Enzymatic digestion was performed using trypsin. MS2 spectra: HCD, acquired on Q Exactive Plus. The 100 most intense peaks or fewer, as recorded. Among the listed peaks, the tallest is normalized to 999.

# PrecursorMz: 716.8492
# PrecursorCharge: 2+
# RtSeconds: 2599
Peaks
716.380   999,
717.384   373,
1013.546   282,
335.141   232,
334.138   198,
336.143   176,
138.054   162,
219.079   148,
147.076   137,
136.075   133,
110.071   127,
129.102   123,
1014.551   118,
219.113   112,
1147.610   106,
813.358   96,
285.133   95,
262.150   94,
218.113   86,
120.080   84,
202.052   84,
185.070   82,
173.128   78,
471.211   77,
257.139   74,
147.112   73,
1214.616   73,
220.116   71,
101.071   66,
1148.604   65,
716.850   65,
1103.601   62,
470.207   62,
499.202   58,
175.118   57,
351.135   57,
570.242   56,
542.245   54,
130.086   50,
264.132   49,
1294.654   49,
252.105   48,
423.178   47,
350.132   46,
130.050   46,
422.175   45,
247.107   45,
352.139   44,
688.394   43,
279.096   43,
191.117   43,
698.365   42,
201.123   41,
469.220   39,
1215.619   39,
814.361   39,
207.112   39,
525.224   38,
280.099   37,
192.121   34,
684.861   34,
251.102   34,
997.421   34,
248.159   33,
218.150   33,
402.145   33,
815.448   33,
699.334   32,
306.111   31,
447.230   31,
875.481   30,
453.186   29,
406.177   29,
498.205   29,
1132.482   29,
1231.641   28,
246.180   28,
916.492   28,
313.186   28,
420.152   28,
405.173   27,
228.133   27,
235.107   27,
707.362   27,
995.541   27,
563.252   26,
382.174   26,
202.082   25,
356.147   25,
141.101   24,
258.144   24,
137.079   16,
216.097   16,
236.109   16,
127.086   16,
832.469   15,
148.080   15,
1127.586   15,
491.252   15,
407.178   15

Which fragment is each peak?
147.112,y1
248.159,y2
815.448,y7
916.492,y8
1013.546,y9
1127.586,y10
1214.616,y11
219.079,b2
306.111,b3
420.152,b4
129.102,y1-H2O
130.086,y1-NH3
698.365,y6-H2O
995.541,y9-H2O
402.145,b4-H2O
716.850,precursor++
1014.551,y9 iso1
1215.619,y11 iso1

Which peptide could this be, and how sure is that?
AM[Oxidation]SNPTVPEELTK - 0.99

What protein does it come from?
Acetyltransferase RfbO, CysE/LacA/LpxA/NodL family (VC_0252, H9L4Q4), residues 104 to 116.

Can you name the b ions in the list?
b2, b3 and b4.

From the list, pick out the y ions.
y1, y2, y7, y8, y9, y10 and y11.